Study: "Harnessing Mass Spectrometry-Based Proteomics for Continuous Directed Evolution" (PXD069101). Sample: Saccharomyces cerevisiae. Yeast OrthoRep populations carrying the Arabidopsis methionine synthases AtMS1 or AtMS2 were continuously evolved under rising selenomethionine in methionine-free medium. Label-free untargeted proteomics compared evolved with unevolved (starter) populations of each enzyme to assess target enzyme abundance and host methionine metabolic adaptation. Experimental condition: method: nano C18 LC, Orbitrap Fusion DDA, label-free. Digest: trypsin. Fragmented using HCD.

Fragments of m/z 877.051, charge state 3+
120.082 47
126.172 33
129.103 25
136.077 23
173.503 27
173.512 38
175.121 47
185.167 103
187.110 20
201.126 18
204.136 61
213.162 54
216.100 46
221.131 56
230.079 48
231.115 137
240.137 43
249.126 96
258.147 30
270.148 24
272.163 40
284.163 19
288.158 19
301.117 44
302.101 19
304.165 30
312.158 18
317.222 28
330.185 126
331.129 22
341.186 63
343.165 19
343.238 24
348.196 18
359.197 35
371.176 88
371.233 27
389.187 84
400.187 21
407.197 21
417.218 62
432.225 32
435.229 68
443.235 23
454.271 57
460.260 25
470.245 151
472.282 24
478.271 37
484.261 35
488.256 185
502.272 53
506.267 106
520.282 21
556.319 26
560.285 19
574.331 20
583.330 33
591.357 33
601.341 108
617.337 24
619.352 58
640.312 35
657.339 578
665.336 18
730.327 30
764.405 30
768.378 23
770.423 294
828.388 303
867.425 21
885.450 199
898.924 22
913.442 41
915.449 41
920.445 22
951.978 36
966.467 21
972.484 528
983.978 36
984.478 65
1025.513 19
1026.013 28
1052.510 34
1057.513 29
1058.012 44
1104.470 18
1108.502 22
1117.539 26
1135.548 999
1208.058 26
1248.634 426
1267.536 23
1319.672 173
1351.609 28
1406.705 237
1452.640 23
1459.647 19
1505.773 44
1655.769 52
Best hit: TNDDNDEGIPVDEYHFC[Carbamidomethyl]QYLGK (confidence 0.90)
PTMs: carbamidomethylation on C17
Formula: C113H161N29O42S
Theoretical neutral mass: 2628.1075 Da
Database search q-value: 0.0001
Protein: Glucan 1,3-beta-glucosidase I/II (EXG1, P23776)
Species: Saccharomyces cerevisiae
Marked peaks:
| m/z | ion |
|---|---|
| 120.082 | immonium F |
| 129.103 | y1-H2O |
| 136.077 | immonium Y |
| 187.110 | y2-NH3 |
| 204.136 | y2 |
| 216.100 | b2 |
| 317.222 | y3 |
| 331.129 | b3 |
| 730.327 | y11^2 |
| 768.378 | y6 |
| 828.388 | y13^2 |
| 913.442 | y15^2 |
| 915.449 | y7 |
| 1052.510 | y8 |
| 1459.647 | y11 |
| 1655.769 | y13 |